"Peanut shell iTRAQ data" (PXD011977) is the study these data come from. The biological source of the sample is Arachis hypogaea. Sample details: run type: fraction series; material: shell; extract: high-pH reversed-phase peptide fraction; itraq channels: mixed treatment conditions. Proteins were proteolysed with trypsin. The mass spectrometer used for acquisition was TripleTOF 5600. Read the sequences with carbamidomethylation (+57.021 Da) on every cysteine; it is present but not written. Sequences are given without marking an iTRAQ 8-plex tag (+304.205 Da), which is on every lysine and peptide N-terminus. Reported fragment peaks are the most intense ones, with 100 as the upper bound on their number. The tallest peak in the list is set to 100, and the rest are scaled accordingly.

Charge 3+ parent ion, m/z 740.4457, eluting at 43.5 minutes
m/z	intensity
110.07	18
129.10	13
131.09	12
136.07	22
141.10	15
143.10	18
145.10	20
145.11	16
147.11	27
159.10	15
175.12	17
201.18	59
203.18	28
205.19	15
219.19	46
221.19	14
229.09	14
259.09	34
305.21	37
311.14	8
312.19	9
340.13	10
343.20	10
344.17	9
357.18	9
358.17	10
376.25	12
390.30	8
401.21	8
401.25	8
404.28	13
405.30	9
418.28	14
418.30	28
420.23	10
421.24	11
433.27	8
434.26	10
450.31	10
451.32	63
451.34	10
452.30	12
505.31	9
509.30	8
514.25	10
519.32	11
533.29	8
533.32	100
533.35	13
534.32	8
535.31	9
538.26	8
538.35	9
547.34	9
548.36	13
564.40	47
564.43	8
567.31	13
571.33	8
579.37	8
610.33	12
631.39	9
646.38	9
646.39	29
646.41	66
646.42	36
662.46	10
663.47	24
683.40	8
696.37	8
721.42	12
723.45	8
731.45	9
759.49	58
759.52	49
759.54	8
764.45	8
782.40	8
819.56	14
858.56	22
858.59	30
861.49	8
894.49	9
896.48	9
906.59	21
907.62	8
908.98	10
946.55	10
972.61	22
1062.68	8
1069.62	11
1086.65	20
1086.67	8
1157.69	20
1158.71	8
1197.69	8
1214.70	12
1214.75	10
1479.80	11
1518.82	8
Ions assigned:
451.32  y1+
564.40  y2+
663.47  y3+
819.56  y5+
906.59  y6+
1062.68  y8+
418.30  b1+
533.32  b2+
646.41  b3+
759.49  b4+
858.56  b5+
972.61  b6+
1086.65  b7+
1157.69  b8+
1214.70  b9+
1069.62  b7-NH3+
1197.69  b9-NH3+
390.30  a1+
305.21  tag ion
Leading candidate: LDILVNNAGVSGVVIK [almost certain]
PTMs: only the fixed ones; Precursor mass error: -16.1 ppm; Intensity explained: 35%; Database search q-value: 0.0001; Precursor neutral mass: 2218.315 Da